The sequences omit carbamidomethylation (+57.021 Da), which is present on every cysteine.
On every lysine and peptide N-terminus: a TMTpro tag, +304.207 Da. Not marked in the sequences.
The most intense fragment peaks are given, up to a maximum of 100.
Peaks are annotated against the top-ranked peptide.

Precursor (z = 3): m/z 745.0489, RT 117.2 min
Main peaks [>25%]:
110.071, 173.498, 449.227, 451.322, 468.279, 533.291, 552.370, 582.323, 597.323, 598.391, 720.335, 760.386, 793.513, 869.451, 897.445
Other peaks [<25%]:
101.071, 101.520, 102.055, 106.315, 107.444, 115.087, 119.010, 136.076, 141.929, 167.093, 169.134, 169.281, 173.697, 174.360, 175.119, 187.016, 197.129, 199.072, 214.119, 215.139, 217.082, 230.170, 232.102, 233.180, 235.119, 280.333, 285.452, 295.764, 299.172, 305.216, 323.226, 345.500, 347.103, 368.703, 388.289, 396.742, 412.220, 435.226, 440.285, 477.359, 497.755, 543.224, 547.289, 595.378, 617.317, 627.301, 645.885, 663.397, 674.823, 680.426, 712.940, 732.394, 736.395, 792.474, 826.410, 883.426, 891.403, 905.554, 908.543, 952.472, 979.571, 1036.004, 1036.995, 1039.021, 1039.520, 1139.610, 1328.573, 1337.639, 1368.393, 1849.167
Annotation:
- imm E, 102.06
- imm H, 110.07
- imm Y, 136.08
- whole tag, 305.22
- y4++, 396.74
- a1, 440.29
- y1, 451.32
- b1, 468.28
- y6++, 533.29
- b2, 582.32
- y2, 598.39
- b4, 736.40
- y4, 792.47
- y12++, 826.41
- y13++, 883.43
- y5, 905.55
- b6, 952.47
- b7, 1039.52
- b9, 1328.57
Proposed sequence: YNPGSESECIGHFK 99%
PTMs: only the fixed ones; Theoretical neutral mass: 2232.1130 Da; Precursor error: +5.3 ppm; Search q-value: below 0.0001; Species: Mus musculus; Residues whose order the peaks leave open: P3-G4, S5-E6, G11-H12
Probably co-isolated: YEYHPVCADLQTK (3+, m/z 744.73): y2 552.37, b2 597.32, y3 680.43, b3 760.39, y4 793.51, b4 897.45, y5 908.54, y6 979.57, y7 1139.61

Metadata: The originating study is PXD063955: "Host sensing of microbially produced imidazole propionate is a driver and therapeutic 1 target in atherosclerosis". This one is from Mus musculus. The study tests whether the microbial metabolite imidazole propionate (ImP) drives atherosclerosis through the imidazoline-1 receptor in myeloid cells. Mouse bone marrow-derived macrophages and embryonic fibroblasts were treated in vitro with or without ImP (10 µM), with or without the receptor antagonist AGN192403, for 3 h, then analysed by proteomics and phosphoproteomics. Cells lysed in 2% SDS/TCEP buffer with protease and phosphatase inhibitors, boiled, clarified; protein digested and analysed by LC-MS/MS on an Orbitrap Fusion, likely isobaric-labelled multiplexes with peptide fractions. Digestion was done with trypsin. The spectra come from Orbitrap Fusion, and fragmentation was by HCD.